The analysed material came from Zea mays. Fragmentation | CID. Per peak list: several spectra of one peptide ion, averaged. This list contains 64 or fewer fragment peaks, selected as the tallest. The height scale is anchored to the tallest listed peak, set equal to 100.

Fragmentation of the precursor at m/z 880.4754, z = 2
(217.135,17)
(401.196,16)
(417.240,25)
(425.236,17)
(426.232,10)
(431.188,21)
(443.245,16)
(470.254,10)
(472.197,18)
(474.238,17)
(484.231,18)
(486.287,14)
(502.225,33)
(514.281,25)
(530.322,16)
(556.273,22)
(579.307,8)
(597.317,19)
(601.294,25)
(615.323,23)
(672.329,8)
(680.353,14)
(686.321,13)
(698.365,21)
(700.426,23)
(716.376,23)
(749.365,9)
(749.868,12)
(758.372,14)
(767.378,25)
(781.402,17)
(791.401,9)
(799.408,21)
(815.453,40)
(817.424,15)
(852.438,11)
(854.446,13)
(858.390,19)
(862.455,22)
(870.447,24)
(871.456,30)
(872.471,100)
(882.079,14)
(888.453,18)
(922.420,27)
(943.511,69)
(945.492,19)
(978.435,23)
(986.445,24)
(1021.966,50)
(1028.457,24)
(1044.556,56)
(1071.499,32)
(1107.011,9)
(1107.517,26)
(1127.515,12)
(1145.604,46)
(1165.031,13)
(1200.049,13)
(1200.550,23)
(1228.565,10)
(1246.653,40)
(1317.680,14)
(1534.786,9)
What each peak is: int(ISEA) at 401.196, y3 at 417.240, b4-18 at 425.236, b4-18 isotope at 426.232, b4 at 443.245, a5 at 486.287, b5 at 514.281, y4 at 530.322, b6-18 at 597.317, b6 at 615.323, b7-18 at 698.365, y6 at 700.426, b7 at 716.376, y15-18^2 at 758.372, y15^2 at 767.378, b8-18 at 799.408, y7 at 815.453, b8 at 817.424, b9-18 at 870.447, parent-18^2 at 871.456, y8 at 872.471, b9 at 888.453, y9 at 943.511, b10 at 945.492, y10 at 1044.556, y11 at 1145.604, y12 at 1246.653, y13 at 1317.680
Top candidate: LISEATTTAGN(+0.98)GLIELR
Certainty: firm
Mods: deamidation on N11; Calculated mass: 1758.9363 Da; Intensity explained: 55%; Backbone bonds with an ion: 11 of 16; Stretches of unproven order: S3-E4, G12-L13, E15-R17